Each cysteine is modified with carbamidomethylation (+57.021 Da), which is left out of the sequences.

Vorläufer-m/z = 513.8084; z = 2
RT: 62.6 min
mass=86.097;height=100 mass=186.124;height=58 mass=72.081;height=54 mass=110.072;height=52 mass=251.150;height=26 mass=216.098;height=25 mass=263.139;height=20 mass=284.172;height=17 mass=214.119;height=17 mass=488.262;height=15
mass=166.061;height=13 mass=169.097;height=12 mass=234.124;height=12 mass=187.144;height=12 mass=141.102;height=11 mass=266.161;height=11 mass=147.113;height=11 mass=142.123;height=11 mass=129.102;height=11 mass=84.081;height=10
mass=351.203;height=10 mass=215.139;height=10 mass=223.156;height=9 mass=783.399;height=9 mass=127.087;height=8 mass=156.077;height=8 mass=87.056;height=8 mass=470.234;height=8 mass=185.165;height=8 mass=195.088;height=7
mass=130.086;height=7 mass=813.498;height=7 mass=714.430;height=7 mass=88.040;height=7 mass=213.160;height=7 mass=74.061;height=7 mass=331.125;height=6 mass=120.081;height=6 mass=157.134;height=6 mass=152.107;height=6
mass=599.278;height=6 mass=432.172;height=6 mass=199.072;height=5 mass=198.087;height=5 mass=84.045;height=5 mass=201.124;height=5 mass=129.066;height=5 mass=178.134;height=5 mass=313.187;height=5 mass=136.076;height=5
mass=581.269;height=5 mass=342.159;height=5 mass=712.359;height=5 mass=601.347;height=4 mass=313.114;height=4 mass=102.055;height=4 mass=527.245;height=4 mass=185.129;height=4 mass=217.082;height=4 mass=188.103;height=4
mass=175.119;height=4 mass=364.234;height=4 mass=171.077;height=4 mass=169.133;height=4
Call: NVVLIHGFK 0.99
Monoisotopic mass: 1025.6022 Da
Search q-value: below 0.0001
Measured neutral mass: 1025.602 Da
Order not fixed by the main ion series: N1-V2, G7-F8
Annotation:
m/z 72.081: V immonium
m/z 84.081: K-NH3 immonium
m/z 86.097: L/I immonium
m/z 87.056: a1
m/z 110.072: H immonium
m/z 120.081: F immonium
m/z 129.102: y1-H2O
m/z 130.086: y1-NH3
m/z 147.113: y1
m/z 185.165: int. VL-CO
m/z 186.124: a2
m/z 195.088: int. HG
m/z 213.160: int. VL
m/z 214.119: b2
m/z 223.156: int. IH-CO
m/z 251.150: int. IH
m/z 313.187: b3
m/z 342.159: int. HGF
m/z 351.203: y3
m/z 364.234: int. LIH
m/z 488.262: y4
m/z 601.347: y5
m/z 714.430: y6
m/z 813.498: y7
Likely also present: LTNTDIVALEGEHK (3+, m/z 513.94): b2 215.139, y2 284.172, y4 470.234, y5 599.278, y6 712.359, y7 783.399

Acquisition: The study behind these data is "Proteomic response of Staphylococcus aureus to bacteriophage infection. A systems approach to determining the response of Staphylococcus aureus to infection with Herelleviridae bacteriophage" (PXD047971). The origin of the sample is Staphylococcus aureus. Sample conditions: strain: SA191REV (sequence type 239); material: cells; medium: LB. Proteins were proteolysed with trypsin. Tandem mass spectra were obtained on Q Exactive HF.